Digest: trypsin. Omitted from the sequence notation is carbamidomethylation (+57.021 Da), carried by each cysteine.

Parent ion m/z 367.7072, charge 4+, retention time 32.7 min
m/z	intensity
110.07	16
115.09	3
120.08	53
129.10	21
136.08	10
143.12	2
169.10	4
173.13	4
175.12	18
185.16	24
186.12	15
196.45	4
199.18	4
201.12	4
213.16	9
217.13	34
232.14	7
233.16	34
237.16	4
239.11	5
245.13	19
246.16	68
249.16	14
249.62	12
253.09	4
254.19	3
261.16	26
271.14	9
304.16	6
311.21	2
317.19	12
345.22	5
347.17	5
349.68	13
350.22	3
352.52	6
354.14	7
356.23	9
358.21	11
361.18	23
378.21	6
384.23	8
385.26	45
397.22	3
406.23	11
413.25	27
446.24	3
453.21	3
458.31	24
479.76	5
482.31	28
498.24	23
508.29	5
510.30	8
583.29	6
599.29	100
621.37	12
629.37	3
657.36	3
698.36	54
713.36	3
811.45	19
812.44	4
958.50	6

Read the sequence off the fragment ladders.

Precursor m/z 367.7072 at 4+ works out to 1466.800 Da neutral mass.

The y-ion series, read from the C-terminus, with a start of 19.018 (water plus a proton):
y1 175.12: +156.10 = R
y2 246.16: +71.04 = A
y3 361.18: +115.02 = D
y4 498.24: +137.06 = H
y5 599.29: +101.05 = T
y6 698.36: +99.07 = V
y7 811.45: +113.09 = L/I
Between the last y ion and the whole peptide (MH+): 656.36 = a stretch of undetermined residues

b series, read from the N-terminus, beginning at a proton (1.007):
b2 186.12: +185.11 = a gap, perhaps G + K
b 413.25: +227.13 = a gap, perhaps A + R, or L/I + N, or Q + V
b 510.30: +97.05 = P
b 657.36: +147.06 = F

That gives [185.11 Da][227.13 Da]PFLVTHDAR; these steps do not settle the rest. L = Leu or Ile.

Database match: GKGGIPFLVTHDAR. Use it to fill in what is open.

185.11 Da is GK, whose residues add up to 185.116.
227.13 Da is GGI, whose residues add up to 227.127.
Peptide mass: 1466.799 Da (calculated).

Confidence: high
Ions assigned:
ion	m/z
y5	599.29
y2	246.16
y6	698.36
immonium F	120.08
a5	385.26
int. FL-CO	233.16
int. PF-CO	217.13
a6	482.31
b5	413.25
int. FL	261.16
int. LV-CO	185.16
y3	361.18
y4	498.24
int. PF	245.13
y7	811.45
y1	175.12
immonium H	110.07
b2	186.12
y6++	349.68
y4++	249.62
y7++	406.23
int. IPF	358.21
int. KGGI	356.23
int. LV	213.16
b6	510.30
int. THD	354.14
y9+++	352.52
y8++	479.76
int. TH	239.11
int. VT	201.12
int. HD	253.09
b2-NH3	169.10
int. VT-CO	173.13
int. VTHD	453.21
y7-H2O++	397.22
b7	657.36
a7	629.37